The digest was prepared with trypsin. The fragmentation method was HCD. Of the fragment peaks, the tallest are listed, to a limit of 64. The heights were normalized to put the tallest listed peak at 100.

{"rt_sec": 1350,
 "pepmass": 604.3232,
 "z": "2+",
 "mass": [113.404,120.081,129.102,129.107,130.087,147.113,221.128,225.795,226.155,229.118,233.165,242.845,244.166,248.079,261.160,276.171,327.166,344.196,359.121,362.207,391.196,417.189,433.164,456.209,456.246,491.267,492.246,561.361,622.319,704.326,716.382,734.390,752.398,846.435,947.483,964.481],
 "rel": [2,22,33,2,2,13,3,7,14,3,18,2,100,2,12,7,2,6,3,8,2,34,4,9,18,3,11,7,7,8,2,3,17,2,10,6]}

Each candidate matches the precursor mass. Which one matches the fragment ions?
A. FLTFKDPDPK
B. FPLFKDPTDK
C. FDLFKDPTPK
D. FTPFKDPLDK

Option A. Matched b and y fragment ions: 9 for A, 1 for B, 3 for C and 1 for D.

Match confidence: 99%
Explained peaks: immonium F (120.081), y1-H2O (129.102), y1-NH3 (130.087), y1 (147.113), y2-H2O (226.155), a2 (233.165), y2 (244.166), b2 (261.160), int. FK (276.171), b3-H2O (344.196), b3 (362.207), int. FKD (391.196), int. KDPD (456.209), y4 (456.246), b4-H2O (491.267), int. TFKD (492.246), b6-H2O (734.390), b6 (752.398), y7 (846.435), y8 (947.483), b8 (964.481)